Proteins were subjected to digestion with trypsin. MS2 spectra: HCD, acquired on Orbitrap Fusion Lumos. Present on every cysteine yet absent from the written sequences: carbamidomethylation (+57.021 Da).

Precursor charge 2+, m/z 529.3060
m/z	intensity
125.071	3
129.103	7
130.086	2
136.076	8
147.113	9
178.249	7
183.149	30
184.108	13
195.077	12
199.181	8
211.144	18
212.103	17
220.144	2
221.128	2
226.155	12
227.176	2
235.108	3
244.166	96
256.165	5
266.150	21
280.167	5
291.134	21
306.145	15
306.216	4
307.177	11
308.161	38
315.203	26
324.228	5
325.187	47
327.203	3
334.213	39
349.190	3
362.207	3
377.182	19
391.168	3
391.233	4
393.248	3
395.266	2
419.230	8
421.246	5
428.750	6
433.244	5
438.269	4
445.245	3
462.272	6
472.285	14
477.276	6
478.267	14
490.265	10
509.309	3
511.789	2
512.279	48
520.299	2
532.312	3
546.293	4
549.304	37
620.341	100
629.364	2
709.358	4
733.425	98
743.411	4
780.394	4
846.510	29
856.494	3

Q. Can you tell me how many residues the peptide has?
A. 10 residues long.

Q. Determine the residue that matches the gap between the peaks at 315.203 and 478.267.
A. The observed gap, 163.064, agrees with the residue mass of tyrosine (Y), 163.063.

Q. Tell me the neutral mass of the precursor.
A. 1056.597 Da [(m/z − 1.00728) × 2].

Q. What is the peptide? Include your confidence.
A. NPIIAAYAPK - 99%

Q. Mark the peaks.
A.
147.11  y1+
244.17  y2+
315.20  y3+
478.27  y4+
549.30  y5+
620.34  y6+
733.43  y7+
846.51  y8+
472.29  y9++
212.10  b2+
325.19  b3+
438.27  b4+
509.31  b5+
743.41  b7+
129.10  y1-H2O+
130.09  y1-NH3+
226.16  y2-H2O+
195.08  b2-NH3+
307.18  b3-H2O+
308.16  b3-NH3+
421.25  b4-NH3+
184.11  a2+
520.30  precursor-H2O++
183.15  internal PI-CO
199.18  internal II-CO
211.14  internal PI
227.18  internal II
235.11  internal AY
256.17  internal IAA
306.15  internal AAY
324.23  internal PII
377.18  internal AAYA
395.27  internal PIIA
419.23  internal IAAY
629.36  internal PIIAAY
136.08  imm. Y

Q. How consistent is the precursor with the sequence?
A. Theoretical m/z 529.3057; mass error +0.6 ppm.

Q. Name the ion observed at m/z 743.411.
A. The signal at m/z 743.411 corresponds to b7+, namely the first 7 residues (NPIIAAY), charge 1+.

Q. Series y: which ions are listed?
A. y1, y2, y3, y4, y5, y6, y7, y8 and y9.

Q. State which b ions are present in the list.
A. b2, b3, b4, b5 and b7.